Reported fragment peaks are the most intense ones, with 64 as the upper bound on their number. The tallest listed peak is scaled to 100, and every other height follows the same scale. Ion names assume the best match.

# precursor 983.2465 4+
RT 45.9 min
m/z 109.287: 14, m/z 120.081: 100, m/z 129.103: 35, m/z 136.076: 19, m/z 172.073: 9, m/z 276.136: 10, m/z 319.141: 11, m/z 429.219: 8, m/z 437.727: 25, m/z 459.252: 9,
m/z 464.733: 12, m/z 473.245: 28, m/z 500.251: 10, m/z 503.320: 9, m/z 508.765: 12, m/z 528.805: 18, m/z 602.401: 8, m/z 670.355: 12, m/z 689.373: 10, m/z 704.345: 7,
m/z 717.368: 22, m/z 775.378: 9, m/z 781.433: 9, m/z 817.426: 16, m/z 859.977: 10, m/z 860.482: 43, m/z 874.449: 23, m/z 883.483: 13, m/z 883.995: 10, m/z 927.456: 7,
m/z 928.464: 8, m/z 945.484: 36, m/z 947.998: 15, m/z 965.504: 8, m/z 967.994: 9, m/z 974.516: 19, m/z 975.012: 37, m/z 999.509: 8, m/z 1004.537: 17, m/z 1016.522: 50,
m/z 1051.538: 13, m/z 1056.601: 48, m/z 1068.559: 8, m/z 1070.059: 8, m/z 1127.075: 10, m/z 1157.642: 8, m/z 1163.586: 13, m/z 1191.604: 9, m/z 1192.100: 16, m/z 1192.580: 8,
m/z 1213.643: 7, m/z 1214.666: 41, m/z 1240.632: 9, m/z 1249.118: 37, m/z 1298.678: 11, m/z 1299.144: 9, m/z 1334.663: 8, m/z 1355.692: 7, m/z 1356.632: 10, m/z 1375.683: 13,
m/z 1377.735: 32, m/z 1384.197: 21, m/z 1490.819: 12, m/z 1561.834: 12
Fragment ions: immonium F 120.081; b11 1016.522; y9 1056.601; y11 1214.666; y22++ 1249.118; b10 945.484; y1-H2O 129.103; y12 1377.735; b10++ 473.245; b9++ 437.727; b9 874.449; b15++ 717.368; y25++ 1384.197; immonium Y 136.076; y9++ 528.805; y18++ 1004.537; b8 817.426; y21++ isotope 1192.100; y17++ 947.998; y16++ 883.483; b12 1163.586; y25-NH3++ 1375.683; b7 670.355; b10-NH3++ 464.733; b11++ 508.765; y13 1490.819; y14 1561.834; GNF internal 319.141; y20++ 1127.075; FGA internal 276.136; b11-NH3++ 500.251; y12++ 689.373; y4 503.320; y14++ 781.433; y21++ 1191.604; GN internal 172.073; b9-NH3++ 429.219; b11-NH3 999.509; b14 1334.663; y19++ 1070.059; y10 1157.642; b10-NH3 928.464; y24++ 1355.692
Shortlist:
- AGLKEGNFGAAFGNVDENMLEGFALYGTPEEVVEKVK	near certain, 99%
Mods: none; Explained intensity: 76%; Cleavages seen: 22 of 36; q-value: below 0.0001; Precursor neutral mass: 3928.957 Da; Order not fixed by the main ion series: A1-N7, G22-F23, P29-V33, E34-K37

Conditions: Species listed for the study: Nitratidesulfovibrio vulgaris str. Hildenborough and Methanococcus maripaludis S2. Protease for the digest: trypsin. The spectra come from Orbitrap Exploris 480, and fragmentation was by HCD.